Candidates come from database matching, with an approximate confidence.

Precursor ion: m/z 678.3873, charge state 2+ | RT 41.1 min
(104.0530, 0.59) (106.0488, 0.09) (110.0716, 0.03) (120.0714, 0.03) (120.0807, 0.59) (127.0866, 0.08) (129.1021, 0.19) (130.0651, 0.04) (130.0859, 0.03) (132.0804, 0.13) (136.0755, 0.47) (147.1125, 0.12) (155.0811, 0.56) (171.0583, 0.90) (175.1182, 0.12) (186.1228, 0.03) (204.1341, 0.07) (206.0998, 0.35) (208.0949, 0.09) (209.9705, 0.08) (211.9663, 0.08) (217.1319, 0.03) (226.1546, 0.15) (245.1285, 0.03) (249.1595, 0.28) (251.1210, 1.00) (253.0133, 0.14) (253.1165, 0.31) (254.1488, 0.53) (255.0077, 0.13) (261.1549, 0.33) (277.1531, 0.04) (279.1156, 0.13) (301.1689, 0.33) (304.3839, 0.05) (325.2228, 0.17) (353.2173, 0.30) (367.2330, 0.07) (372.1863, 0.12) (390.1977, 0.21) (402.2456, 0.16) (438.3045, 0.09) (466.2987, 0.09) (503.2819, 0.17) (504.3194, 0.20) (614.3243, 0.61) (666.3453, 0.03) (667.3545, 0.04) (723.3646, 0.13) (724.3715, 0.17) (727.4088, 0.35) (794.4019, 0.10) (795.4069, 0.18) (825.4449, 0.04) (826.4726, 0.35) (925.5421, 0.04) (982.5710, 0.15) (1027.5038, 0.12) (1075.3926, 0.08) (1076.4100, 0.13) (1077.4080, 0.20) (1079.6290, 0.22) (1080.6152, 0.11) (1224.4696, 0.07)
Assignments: 175.12 [y(1)+] | 402.25 [y(3)+] | 614.32 [y(5)+] | 727.41 [y(6)+] | 826.47 [y(7)+] | 925.54 [y(8)+] | 982.57 [y(9)+] | 1079.63 [y(10)+] | 277.15 [b(2)+] | 249.16 [a(2)+] | 254.15 [internal PGV] | 353.22 [internal PGVV] | 367.23 [internal LPGV] | 466.30 [internal PGVVL] | 136.08 [imm. Y]
Match: YLPGVVLPDNIR, 0.99
Mods: none; Chemical formula: C63H102N16O17; Mass error: -0.6 ppm; Intensity explained: 29%; Bonds covered: 8 of 11; Source protein: Glycerol-3-phosphate dehydrogenase [NAD(+)] (PCOR1329_LOCUS69153, A0ABN9WT98); Position in protein: 38-49; Observed mass: 1354.760 Da; Residues whose order the peaks leave open: Y1-L2, P8-D9, N10-I11

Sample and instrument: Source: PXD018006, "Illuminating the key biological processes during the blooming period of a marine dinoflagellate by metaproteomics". Species: Prorocentrum donghaiense. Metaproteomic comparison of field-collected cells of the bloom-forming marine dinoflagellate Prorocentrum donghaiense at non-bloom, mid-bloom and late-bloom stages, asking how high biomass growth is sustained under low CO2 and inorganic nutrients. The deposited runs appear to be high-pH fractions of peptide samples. The proteins were cleaved with trypsin. Data were collected with HCD fragmentation on Q Exactive HF.